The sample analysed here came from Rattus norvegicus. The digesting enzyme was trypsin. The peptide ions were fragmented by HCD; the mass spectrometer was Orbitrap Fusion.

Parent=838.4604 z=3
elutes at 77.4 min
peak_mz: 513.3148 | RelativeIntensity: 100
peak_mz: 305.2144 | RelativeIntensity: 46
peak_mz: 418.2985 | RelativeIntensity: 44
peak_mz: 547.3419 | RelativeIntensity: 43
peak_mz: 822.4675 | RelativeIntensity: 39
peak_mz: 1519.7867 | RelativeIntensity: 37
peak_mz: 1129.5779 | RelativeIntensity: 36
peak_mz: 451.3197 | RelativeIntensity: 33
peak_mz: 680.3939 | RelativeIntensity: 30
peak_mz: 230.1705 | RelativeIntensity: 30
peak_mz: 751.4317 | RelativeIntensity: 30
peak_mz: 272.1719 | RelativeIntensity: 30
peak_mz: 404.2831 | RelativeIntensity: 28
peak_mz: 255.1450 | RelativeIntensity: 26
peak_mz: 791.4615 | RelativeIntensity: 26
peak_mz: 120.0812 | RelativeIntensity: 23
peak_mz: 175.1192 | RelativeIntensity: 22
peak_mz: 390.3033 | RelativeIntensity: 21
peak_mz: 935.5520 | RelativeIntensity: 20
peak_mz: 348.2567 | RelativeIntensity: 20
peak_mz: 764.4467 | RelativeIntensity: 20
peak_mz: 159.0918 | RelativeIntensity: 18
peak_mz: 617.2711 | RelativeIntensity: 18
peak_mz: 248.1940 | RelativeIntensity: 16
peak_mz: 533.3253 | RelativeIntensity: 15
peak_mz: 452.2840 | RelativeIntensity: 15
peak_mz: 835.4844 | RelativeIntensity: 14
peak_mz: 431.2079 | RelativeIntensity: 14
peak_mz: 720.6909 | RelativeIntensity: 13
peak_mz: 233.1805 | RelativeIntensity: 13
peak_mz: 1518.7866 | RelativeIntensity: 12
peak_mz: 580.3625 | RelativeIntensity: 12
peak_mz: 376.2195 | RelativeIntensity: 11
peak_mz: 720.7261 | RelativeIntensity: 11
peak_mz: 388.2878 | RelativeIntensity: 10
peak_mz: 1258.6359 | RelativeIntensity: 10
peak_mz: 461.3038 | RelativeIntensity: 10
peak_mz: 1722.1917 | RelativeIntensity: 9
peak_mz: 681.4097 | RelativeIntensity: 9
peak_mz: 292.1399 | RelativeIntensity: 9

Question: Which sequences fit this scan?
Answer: [TMTpro]-VEFAALQEALTHAM[Oxidation]TEK[TMTpro]
Reliability: near certain, 99%

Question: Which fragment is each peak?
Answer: 451.3197 is y1 | 580.3625 is y2 | 681.4097 is y3 | 404.2831 is b1 | 533.3253 is b2 | 680.3939 is b3 | 751.4317 is b4 | 822.4675 is b5 | 935.5520 is b6 | 764.4467 is y4-CH4SO | 835.4844 is y5-CH4SO | 120.0812 is Imm-F | 305.2144 is intact tag

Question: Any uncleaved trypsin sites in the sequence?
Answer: Count: 0.

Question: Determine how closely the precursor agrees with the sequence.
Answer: Calc. m/z 838.4570, error +4.0 ppm.

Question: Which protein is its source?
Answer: Nuclear mitotic apparatus protein 1 (Numa1, F1LW91), residues 1030 to 1046.

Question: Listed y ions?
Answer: y1, y2 and y3.